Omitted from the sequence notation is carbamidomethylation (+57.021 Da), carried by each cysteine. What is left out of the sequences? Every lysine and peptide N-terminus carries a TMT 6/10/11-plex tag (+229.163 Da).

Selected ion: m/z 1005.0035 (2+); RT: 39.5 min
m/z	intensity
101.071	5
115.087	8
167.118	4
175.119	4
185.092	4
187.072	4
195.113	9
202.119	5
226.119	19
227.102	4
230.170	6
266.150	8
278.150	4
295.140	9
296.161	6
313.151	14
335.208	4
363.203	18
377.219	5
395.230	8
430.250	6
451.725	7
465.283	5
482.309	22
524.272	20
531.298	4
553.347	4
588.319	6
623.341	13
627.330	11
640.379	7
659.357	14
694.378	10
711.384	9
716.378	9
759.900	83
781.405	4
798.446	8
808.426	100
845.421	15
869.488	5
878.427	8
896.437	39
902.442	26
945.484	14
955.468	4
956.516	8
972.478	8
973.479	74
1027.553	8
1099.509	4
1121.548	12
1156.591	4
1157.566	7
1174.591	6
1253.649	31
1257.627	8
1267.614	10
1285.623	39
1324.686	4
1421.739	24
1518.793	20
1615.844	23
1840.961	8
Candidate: SYLSMVGSCCTSAK
Reliability: possible
Lower-ranked matches: SSPSSSPTLERGQM[Oxidation]GSR (unlikely)
Another sequence also explains some of the peaks.
Observed mass: 2007.992 Da
Peak assignments (best match): y6+ at 955.468; y8+ at 1099.509; intact tag at 230.170

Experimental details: This sample is of Rattus norvegicus origin. The sample: material: adenohypophysis; multiplexed conditions: negative control and GnRH (gonadorelin) treated. The peptides result from digestion with trypsin. Fragmentation: HCD; instrument: Q Exactive HF.